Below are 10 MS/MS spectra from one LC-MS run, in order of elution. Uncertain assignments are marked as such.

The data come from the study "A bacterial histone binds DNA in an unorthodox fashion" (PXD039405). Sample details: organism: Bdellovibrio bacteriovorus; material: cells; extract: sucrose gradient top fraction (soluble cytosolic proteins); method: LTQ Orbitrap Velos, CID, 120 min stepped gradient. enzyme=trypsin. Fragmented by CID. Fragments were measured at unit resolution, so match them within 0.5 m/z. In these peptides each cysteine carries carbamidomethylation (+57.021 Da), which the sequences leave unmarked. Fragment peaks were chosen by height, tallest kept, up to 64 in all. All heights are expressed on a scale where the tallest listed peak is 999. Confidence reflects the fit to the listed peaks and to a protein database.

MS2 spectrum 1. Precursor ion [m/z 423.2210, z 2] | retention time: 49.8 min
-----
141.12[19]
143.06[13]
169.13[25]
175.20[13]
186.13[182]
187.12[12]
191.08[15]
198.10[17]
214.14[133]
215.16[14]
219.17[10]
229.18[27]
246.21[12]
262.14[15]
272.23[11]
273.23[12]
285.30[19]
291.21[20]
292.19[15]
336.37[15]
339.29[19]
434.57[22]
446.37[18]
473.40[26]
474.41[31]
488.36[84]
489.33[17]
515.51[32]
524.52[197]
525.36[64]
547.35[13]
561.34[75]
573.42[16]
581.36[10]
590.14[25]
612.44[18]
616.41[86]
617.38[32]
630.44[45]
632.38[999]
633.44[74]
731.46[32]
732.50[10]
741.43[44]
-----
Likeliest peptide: NVADALDK (75%)
Precursor neutral mass: 844.427 Da
Peak annotations:
ion	m/z
y5	561.34
y6	632.38
y7	731.46
b2	214.14
a2	186.13
y6 M+1	633.44
y7 M+1	732.50

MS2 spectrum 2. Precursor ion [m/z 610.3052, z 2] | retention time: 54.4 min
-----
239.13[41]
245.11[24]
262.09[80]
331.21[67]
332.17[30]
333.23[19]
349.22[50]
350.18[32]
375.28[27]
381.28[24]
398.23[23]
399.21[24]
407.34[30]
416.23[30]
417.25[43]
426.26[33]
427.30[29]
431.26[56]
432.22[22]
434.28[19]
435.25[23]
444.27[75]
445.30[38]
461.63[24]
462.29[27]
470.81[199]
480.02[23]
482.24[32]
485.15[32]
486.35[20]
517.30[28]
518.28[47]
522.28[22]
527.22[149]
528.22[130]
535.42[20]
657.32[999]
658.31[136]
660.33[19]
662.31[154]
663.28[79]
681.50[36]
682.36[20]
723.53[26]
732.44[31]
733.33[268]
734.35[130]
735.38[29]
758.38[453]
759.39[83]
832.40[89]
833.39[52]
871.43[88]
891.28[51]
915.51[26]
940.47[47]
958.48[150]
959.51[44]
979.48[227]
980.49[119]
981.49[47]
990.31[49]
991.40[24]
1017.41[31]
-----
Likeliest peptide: FNSLTPEQQR (90%)
Calculated monoisotopic mass: 1218.5993 Da
Precursor error: -2.8 ppm
Intensity explained: 52%
Protein: Autonomous glycyl radical cofactor (grcA, P68067)
Location: 107-116
Precursor neutral mass: 1218.596 Da
Peak annotations:
ion	m/z
y3	431.26
y5	657.32
y6	758.38
y7	871.43
y8	958.48
b2	262.09
b3	349.22
b4	462.29
b6	660.33
y8-H2O	940.47
y8-H2O++	470.81
b2-NH3	245.11
b3-H2O	331.21
b4-H2O	444.27
a4	434.28
y3 M+1	432.22
y5 M+1	658.31
y6 M+1	759.39
y8 M+1	959.51

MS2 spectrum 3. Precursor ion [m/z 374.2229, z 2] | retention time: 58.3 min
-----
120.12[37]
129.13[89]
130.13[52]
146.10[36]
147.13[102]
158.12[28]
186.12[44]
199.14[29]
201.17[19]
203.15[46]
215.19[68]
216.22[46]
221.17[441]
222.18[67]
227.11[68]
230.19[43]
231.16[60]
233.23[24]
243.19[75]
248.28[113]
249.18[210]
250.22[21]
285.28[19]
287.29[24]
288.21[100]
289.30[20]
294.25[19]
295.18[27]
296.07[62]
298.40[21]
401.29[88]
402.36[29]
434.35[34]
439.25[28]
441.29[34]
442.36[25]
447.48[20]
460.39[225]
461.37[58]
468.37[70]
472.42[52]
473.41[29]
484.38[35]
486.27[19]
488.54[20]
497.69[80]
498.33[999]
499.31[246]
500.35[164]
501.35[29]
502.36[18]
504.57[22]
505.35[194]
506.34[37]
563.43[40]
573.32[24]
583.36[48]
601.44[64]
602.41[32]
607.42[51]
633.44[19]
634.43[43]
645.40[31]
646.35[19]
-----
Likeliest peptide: unknown
Precursor neutral mass: 746.431 Da

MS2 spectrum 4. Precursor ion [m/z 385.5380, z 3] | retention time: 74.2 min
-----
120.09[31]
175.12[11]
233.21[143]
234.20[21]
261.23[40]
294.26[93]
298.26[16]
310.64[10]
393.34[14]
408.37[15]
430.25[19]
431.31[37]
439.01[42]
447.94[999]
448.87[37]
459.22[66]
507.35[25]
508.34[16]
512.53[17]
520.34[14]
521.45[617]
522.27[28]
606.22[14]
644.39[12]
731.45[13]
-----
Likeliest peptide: LFYSHVNFK (90%)
Calculated monoisotopic mass: 1153.5920 Da
Precursor error: +0.1 ppm
Intensity explained: 87%
Precursor neutral mass: 1153.592 Da
Peak annotations:
ion	m/z
y2	294.26
y4	507.35
y5	644.39
y6	731.45
y7++	447.94
y8++	521.45
b2	261.23
b7++	431.31
y7-H2O++	439.01
a2	233.21
imm F	120.09

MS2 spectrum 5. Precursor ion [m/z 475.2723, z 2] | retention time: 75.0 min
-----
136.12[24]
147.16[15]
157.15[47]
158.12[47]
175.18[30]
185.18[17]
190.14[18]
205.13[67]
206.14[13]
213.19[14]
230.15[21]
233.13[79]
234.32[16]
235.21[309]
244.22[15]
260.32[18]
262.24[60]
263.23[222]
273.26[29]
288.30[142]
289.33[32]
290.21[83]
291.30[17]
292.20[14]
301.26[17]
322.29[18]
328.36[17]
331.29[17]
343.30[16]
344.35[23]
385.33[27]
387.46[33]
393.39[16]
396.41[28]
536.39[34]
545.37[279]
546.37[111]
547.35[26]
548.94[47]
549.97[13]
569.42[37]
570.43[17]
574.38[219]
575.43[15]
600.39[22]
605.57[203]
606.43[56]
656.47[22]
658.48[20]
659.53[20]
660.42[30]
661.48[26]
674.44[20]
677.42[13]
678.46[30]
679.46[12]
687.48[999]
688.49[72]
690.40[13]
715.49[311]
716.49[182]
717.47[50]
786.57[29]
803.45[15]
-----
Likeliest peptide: no reliable match
Precursor neutral mass: 948.530 Da

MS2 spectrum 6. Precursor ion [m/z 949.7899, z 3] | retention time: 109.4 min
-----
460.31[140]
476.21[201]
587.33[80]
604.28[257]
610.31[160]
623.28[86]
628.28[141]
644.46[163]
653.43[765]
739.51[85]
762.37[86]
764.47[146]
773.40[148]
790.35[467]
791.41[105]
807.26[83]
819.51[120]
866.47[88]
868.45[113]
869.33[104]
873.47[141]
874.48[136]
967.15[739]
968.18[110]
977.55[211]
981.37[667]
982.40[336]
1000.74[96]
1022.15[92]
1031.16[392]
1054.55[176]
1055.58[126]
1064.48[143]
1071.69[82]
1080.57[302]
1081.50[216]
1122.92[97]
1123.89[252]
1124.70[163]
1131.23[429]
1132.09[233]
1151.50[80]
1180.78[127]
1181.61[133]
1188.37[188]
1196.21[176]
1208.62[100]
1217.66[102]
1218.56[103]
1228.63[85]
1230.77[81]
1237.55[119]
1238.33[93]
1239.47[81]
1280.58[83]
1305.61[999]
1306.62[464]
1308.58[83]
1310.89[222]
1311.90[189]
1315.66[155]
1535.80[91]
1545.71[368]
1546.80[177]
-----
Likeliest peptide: NIM(+15.99)LVTEEHTNNAFYWENVHTIR (90%)
Calculated monoisotopic mass: 2846.3446 Da
Precursor error: +1.1 ppm
Intensity explained: 21%
Precursor neutral mass: 2846.348 Da
Peak annotations:
ion	m/z
y6	739.51
y7	868.45
y8	1054.55
y9	1217.66
y17++	1080.57
y18++	1131.23
y19++	1180.78
y20++	1237.55
y21++	1310.89
b5	587.33
b16-H2O++	981.37
a4	460.31
b21++ or b11-H2O	1280.58
y8 M+1	1055.58

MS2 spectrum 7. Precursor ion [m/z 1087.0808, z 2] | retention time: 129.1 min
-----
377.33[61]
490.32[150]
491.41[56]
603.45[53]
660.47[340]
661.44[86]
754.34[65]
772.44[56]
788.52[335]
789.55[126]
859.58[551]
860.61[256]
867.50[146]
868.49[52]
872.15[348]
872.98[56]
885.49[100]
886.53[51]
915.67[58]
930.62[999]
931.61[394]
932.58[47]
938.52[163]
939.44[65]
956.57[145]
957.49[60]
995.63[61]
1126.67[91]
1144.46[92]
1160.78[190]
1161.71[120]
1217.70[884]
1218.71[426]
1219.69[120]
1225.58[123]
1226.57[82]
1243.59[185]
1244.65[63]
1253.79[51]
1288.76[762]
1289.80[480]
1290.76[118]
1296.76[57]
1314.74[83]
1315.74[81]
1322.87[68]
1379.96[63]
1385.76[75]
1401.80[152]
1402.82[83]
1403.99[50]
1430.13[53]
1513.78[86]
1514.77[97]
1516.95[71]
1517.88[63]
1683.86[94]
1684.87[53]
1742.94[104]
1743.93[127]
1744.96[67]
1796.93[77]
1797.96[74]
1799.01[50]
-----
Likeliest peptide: no confident match
Precursor neutral mass: 2172.147 Da

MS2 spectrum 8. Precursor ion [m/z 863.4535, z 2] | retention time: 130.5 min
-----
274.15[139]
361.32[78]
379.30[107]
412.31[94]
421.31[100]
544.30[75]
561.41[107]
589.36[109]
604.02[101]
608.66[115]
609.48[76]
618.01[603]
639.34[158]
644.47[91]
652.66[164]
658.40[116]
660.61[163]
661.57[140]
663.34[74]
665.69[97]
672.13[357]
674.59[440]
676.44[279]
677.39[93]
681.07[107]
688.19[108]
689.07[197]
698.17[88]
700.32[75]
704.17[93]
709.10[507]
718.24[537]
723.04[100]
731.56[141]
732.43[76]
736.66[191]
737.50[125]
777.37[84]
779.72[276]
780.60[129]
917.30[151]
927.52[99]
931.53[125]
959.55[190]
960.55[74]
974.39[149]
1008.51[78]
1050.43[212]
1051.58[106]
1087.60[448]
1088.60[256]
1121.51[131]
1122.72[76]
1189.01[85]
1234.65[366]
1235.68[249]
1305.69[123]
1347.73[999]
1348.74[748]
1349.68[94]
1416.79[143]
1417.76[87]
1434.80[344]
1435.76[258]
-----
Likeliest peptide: unassigned
Precursor neutral mass: 1724.892 Da

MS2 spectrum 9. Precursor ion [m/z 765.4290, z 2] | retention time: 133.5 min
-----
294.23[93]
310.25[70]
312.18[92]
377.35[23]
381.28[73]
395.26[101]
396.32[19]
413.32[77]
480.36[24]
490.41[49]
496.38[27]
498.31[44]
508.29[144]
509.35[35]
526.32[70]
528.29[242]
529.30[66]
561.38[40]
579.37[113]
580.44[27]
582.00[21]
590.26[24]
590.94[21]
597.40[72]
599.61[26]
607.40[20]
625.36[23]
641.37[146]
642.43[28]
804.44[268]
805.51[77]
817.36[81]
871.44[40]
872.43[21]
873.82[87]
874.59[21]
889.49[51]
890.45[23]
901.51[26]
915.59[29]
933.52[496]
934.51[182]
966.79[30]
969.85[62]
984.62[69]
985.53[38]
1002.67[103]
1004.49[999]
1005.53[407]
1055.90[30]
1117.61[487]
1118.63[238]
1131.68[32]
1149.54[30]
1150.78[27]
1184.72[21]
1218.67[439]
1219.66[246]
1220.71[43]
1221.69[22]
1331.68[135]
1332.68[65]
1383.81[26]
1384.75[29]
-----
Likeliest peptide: not identified
Precursor neutral mass: 1528.843 Da

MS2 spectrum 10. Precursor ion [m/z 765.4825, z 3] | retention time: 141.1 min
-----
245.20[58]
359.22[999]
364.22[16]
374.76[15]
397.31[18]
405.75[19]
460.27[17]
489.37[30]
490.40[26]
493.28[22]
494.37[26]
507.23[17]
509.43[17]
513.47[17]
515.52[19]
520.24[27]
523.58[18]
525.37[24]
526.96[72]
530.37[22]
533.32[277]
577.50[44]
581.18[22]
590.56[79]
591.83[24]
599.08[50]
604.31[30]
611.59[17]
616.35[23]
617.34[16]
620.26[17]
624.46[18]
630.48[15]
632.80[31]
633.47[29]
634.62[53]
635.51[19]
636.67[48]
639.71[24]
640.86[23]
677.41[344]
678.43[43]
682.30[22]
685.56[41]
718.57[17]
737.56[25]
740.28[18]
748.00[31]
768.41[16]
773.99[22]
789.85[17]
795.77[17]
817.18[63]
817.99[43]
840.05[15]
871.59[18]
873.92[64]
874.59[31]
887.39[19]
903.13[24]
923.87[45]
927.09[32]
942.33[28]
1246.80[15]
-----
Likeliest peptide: unidentified
Precursor neutral mass: 2293.426 Da